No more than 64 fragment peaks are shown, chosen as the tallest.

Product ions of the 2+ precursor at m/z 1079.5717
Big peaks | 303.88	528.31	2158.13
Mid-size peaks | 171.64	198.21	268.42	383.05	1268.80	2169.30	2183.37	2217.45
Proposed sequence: YPRPTLPAYMTPIEPQVGK 60%
Identified fragments:
- y5, 528.31
- parent, 2158.13

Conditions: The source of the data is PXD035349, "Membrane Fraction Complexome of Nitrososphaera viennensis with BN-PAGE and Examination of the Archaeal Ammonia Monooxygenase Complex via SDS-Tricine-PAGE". Sample: Nitrososphaera viennensis EN76. Membrane fractions were isolated by ultracentrifugation, solubilised with DDM and separated by 3-12% BN-PAGE or 15% SDS-Tricine-PAGE. Gel bands were reduced, alkylated and digested with trypsin, chymotrypsin or GluC, then desalted on C18 StageTips. Analysis by nanoLC-MS/MS on a Q Exactive HF-X with HCD. Experimental condition: strain: EN76; material: membrane fraction; medium: freshwater medium with ammonium chloride and pyruvate; setting: continuous bioreactor culture; extract: n-dodecyl-beta-D-maltoside solubilised membrane proteins, gel bands. Digestion enzyme: trypsin. Fragment m/z values are singly charged equivalents where a charge could be assigned, and as recorded otherwise.